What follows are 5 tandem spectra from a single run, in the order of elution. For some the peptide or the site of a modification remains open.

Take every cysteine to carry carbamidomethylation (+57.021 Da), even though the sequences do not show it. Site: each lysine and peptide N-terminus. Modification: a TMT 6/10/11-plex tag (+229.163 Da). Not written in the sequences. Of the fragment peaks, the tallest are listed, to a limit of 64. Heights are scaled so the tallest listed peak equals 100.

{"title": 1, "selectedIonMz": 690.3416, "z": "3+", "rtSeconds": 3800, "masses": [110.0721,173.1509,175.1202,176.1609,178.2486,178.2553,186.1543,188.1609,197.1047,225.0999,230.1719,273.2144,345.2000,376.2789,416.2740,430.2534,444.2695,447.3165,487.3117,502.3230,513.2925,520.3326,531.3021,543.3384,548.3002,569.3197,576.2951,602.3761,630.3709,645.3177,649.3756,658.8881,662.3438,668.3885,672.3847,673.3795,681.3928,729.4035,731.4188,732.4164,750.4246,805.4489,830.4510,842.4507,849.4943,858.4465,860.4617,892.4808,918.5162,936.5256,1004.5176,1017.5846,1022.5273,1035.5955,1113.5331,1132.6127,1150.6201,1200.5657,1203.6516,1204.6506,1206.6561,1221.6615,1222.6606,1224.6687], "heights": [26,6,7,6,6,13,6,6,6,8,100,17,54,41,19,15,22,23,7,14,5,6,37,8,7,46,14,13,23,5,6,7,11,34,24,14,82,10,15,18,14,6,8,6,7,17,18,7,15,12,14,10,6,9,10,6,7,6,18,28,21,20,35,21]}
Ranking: {"AEIEGEM(+15.99)GDSHVGLH(+15.99)AR": 0.70, "none of these": 0.30}
Ions assigned: 175.12 -> y1 | 569.32 -> y5 | 668.39 -> y6 | 805.45 -> y7 | 892.48 -> y8 | 430.25 -> b2 | 543.34 -> b3 | 672.38 -> b4 | 729.40 -> b5 | 858.45 -> b6 | 1113.53 -> b9-64 | 1200.57 -> b10-64 | 273.21 -> a1 | 830.45 -> a6 | 110.07 -> immonium H | 230.17 -> whole tag

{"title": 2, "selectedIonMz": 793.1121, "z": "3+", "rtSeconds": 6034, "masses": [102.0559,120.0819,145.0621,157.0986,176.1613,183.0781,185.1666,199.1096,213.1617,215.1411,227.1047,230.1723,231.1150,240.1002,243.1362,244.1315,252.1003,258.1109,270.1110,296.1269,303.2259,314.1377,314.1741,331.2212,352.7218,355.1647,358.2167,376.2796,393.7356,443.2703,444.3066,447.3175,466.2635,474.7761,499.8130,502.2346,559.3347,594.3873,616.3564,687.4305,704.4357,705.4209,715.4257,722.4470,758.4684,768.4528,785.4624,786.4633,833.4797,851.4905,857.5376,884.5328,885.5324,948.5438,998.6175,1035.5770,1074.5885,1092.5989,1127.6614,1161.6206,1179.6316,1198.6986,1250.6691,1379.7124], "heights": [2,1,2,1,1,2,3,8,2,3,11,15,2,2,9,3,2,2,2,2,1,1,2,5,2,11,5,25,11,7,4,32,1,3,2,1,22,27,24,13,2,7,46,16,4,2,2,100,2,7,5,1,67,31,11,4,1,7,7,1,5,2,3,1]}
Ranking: {"TIDGVAVIEASGSPEQFAK": 0.99}
From protein: CO dehydrogenase/acetyl-CoA synthase delta subunit, TIM barrel (Dhaf_2796, B8FXA1)
Ions assigned: 376.28 -> y1 | 447.32 -> y2 | 594.39 -> y3 | 722.45 -> y4 | 851.49 -> y5 | 948.54 -> y6 | 474.78 -> y6^2 | 1035.58 -> y7 | 1092.60 -> y8 | 1179.63 -> y9 | 1250.67 -> y10 | 1379.71 -> y11 | 331.22 -> b1 | 444.31 -> b2 | 559.33 -> b3 | 616.36 -> b4 | 715.43 -> b5 | 786.46 -> b6 | 885.53 -> b7 | 998.62 -> b8 | 1127.66 -> b9 | 1198.70 -> b10 | 704.44 -> y4-18 | 705.42 -> y4-17 | 833.48 -> y5-18 | 466.26 -> y6-17^2 | 1074.59 -> y8-18 | 1161.62 -> y9-18 | 768.45 -> b6-18 | 303.23 -> a1 | 687.43 -> a5 | 758.47 -> a6 | 857.54 -> a7 | 145.06 -> internal SG | 157.10 -> internal GV | 185.17 -> internal VI-28 | 199.11 -> internal PE-28 | 213.16 -> internal VI | 215.14 -> internal IE-28 | 227.10 -> internal PE | 240.10 -> internal EQ-18 | 243.14 -> internal IE | 258.11 -> internal EQ | 296.13 -> internal SPE-18 | 314.14 -> internal SPE | 314.17 -> internal IEA | 355.16 -> internal PEQ | 502.23 -> internal PEQF | 102.06 -> immonium E | 120.08 -> immonium F | 230.17 -> whole tag

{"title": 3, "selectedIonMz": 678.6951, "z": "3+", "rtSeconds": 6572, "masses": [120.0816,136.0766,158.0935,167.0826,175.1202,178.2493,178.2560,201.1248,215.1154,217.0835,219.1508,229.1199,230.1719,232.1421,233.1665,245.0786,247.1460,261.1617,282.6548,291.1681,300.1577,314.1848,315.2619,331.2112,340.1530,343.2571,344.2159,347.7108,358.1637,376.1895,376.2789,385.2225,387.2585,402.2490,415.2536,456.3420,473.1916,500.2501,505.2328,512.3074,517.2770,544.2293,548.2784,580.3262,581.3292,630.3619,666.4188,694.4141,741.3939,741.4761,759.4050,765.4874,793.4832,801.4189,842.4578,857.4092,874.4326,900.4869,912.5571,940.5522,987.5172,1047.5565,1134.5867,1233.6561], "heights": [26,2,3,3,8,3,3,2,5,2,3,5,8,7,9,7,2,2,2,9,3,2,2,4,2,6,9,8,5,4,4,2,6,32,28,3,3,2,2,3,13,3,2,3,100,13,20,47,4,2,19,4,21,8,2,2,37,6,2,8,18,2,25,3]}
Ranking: {"NAP(+15.99)CIVFIDEIDAVGR": 0.60, "none of these": 0.40}
Ions assigned: 175.12 -> y1 | 232.14 -> y2 | 331.21 -> y3 | 402.25 -> y4 | 517.28 -> y5 | 630.36 -> y6 | 759.41 -> y7 | 874.43 -> y8 | 987.52 -> y9 | 1134.59 -> y10 | 1233.66 -> y11 | 344.22 -> b1 | 415.25 -> b2 | 801.42 -> b5 | 900.49 -> b6 | 1047.56 -> b7 | 158.09 -> y1-17 | 215.12 -> y2-17 | 314.18 -> y3-17 | 385.22 -> y4-17 | 500.25 -> y5-17 | 741.39 -> y7-18 | 857.41 -> y8-17 | 387.26 -> a2 | 201.12 -> internal ID-28 | 217.08 -> internal DE-28 | 219.15 -> internal VF-28 | 229.12 -> internal ID | 233.17 -> internal FI-28 | 245.08 -> internal DE | 247.15 -> internal VF | 261.16 -> internal FI | 300.16 -> internal IDA | 340.15 -> internal IDE-18 | 358.16 -> internal IDE | 376.19 -> internal FID | 473.19 -> internal DEID | 505.23 -> internal FIDE | 120.08 -> immonium F | 230.17 -> whole tag

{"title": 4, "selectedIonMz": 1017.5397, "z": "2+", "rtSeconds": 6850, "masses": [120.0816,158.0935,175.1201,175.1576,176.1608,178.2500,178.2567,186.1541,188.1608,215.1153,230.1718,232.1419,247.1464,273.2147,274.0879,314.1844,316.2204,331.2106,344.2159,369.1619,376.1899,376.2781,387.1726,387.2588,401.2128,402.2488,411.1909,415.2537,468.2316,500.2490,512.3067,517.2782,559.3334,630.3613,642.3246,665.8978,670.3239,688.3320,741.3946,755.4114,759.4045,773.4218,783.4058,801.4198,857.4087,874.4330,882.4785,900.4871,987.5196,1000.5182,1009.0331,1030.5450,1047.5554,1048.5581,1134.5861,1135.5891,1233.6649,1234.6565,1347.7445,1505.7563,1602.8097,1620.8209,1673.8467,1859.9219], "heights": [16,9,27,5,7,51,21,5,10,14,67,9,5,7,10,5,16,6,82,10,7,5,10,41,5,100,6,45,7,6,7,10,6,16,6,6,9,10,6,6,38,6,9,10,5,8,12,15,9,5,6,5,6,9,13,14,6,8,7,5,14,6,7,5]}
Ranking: {"NAP(+15.99)CIVFIDEIDAVGR": 0.75, "none of these": 0.25}
Ions assigned: 175.12 -> y1 | 232.14 -> y2 | 331.21 -> y3 | 402.25 -> y4 | 517.28 -> y5 | 630.36 -> y6 | 759.40 -> y7 | 874.43 -> y8 | 987.52 -> y9 | 1134.59 -> y10 | 1233.66 -> y11 | 344.22 -> b1 | 415.25 -> b2 | 688.33 -> b4 | 801.42 -> b5 | 900.49 -> b6 | 1047.56 -> b7 | 158.09 -> y1-17 | 215.12 -> y2-17 | 314.18 -> y3-17 | 500.25 -> y5-17 | 741.39 -> y7-18 | 857.41 -> y8-17 | 1673.85 -> y15-17 | 670.32 -> b4-18 | 783.41 -> b5-18 | 882.48 -> b6-18 | 316.22 -> a1 | 387.26 -> a2 | 773.42 -> a5 | 1009.03 -> prec-17^2 | 247.15 -> internal VF | 274.09 -> internal P(+15.99)C | 376.19 -> internal FID | 387.17 -> internal P(+15.99)CI | 120.08 -> immonium F | 230.17 -> whole tag | 1135.59 -> y10 13C

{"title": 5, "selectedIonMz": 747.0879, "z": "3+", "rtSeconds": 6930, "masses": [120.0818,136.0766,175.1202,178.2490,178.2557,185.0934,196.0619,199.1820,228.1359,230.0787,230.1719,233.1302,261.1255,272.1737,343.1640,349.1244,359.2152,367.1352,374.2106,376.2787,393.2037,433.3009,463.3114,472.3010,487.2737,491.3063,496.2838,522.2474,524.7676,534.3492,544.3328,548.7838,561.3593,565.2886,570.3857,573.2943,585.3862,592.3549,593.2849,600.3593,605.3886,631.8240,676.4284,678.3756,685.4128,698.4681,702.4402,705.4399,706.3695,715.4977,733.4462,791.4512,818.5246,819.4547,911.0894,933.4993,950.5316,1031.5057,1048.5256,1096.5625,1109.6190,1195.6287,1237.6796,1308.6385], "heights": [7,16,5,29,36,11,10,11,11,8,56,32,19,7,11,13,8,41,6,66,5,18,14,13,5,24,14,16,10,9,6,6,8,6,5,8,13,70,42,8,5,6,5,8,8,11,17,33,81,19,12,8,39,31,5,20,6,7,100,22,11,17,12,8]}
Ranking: {"M(+31.99)EAILNDPYILITDK": 0.90}
From protein: Chaperonin GroEL (groEL, B8FNT7)
Ions assigned: 376.28 -> y1 | 491.31 -> y2 | 592.35 -> y3 | 705.44 -> y4 | 818.52 -> y5 | 393.20 -> b1 | 522.25 -> b2 | 593.28 -> b3 | 706.37 -> b4 | 819.45 -> b5 | 933.50 -> b6 | 1048.53 -> b7 | 1308.64 -> b9 | 1031.51 -> b7-17 | 565.29 -> a3 | 678.38 -> a4 | 228.14 -> internal LN | 230.08 -> internal ND | 233.13 -> internal PY-28 | 261.13 -> internal PY | 343.16 -> internal LND | 374.21 -> internal PYI | 136.08 -> immonium Y | 230.17 -> whole tag

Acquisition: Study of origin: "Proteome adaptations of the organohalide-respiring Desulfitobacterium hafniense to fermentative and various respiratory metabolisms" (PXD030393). The biological material was derived from Desulfitobacterium hafniense DCB-2. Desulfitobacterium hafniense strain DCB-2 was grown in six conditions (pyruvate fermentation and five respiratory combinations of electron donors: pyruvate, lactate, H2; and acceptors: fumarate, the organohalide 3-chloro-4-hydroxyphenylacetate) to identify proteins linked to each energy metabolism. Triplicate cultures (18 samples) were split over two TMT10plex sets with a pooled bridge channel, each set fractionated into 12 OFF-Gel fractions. Recorded for this sample: strain: DCB-2; material: cells; extract: OFF-Gel peptide fraction; fraction: 01. The digest was prepared with trypsin. Data were collected with HCD fragmentation on Orbitrap Fusion Lumos.